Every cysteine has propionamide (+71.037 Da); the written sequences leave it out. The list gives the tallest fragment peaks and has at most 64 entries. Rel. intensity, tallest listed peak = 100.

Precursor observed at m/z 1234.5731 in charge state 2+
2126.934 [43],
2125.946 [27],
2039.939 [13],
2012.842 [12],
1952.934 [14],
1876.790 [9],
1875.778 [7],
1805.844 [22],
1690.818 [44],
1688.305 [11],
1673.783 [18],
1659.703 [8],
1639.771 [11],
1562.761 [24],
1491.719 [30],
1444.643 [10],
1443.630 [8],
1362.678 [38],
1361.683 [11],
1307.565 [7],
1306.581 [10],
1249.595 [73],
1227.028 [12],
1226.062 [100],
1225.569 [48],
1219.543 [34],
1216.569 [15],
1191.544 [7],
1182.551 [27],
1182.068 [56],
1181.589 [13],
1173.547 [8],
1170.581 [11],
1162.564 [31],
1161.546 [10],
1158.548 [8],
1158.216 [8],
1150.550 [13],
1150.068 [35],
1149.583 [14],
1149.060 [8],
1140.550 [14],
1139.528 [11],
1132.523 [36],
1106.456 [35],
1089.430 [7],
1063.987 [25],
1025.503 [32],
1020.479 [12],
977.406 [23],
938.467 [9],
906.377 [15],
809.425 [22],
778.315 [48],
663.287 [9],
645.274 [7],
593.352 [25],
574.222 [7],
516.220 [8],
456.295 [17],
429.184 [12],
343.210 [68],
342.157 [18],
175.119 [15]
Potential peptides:
1. FGHSSFDQAEISHSESEHLPAR | confident
Mods: none
Theoretical neutral mass: 2467.1153 Da
Precursor mass error: +6.6 ppm
Share of listed intensity explained: 78%
Bonds covered: 18 of 21
Protein's organism: Homo sapiens
Fragment assignments: 175.119 -> y1, 343.210 -> y3, 456.295 -> y4, 593.352 -> y5, 809.425 -> y7, 938.467 -> y8, 1025.503 -> y9, 1162.564 -> y10, 1249.595 -> y11, 1362.678 -> y12, 1491.719 -> y13, 1562.761 -> y14, 1690.818 -> y15, 1805.844 -> y16, 1952.934 -> y17, 2039.939 -> y18, 1020.479 -> y18++, 1063.987 -> y19++, 1132.523 -> y20++, 342.157 -> b3, 429.184 -> b4, 516.220 -> b5, 663.287 -> b6, 778.315 -> b7, 906.377 -> b8, 977.406 -> b9, 1106.456 -> b10, 1219.543 -> b11, 1306.581 -> b12, 1443.630 -> b13, 1659.703 -> b15, 1875.778 -> b17, 2012.842 -> b18, 2125.946 -> b19, 1673.783 -> y15-NH3, 645.274 -> b6-H2O, 1089.430 -> b10-NH3, 1191.544 -> a11, 1225.569 -> p-H2O++, 1226.062 -> p-NH3++, 1444.643 -> b13 M+1, 1876.790 -> b17 M+1, 2126.934 -> b19 M+1

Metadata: The biological material was derived from Homo sapiens. Sample conditions: material: anti-Flag immunoprecipitate from whole-cell lysate; extract: Flag affinity pull-down, SDS-PAGE gel bands. The digest was prepared with trypsin. How were the spectra acquired? On Q Exactive HF, using HCD.